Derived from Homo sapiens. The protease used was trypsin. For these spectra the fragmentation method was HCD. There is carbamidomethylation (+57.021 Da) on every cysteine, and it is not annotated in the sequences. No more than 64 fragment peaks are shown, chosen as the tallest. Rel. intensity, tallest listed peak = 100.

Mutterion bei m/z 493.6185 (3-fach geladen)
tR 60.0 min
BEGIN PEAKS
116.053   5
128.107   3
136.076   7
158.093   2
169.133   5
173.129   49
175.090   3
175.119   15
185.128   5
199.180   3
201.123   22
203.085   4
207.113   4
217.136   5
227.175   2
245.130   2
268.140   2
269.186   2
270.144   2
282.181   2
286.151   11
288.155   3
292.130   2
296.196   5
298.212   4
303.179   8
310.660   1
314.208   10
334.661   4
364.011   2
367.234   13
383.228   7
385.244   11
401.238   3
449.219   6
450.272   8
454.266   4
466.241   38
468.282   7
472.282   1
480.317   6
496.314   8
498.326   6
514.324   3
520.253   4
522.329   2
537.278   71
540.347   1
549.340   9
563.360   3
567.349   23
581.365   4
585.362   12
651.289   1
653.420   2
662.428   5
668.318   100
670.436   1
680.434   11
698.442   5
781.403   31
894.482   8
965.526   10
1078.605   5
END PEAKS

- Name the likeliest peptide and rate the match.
  TVSLLALIMAYQR (prob. 99%)

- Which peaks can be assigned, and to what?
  {"175.119": "y1", "303.179": "y2", "466.241": "y3", "537.278": "y4", "668.318": "y5", "334.661": "y5²⁺", "781.403": "y6", "894.482": "y7", "965.526": "y8", "1078.605": "y9", "201.123": "b2", "288.155": "b3", "401.238": "b4", "514.324": "b5", "585.362": "b6", "698.442": "b7", "158.093": "y1-NH3", "286.151": "y2-NH3", "449.219": "y3-NH3", "520.253": "y4-NH3", "651.289": "y5-NH3", "270.144": "b3-H2O", "383.228": "b4-H2O", "496.314": "b5-H2O", "567.349": "b6-H2O", "680.434": "b7-H2O", "173.129": "a2", "175.090": "internal-MA-CO", "185.128": "internal-LA", "199.180": "internal-LL-CO", "203.085": "internal-MA", "217.136": "internal-IM-CO", "227.175": "internal-LL", "245.130": "internal-IM", "292.130": "internal-YQ", "296.196": "internal-SLL-H2O", "298.212": "internal-LLA", "314.208": "internal-SLL", "385.244": "internal-SLLA", "136.076": "Y immonium"}

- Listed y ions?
  y1, y2, y3, y4, y5, y6, y7, y8 and y9.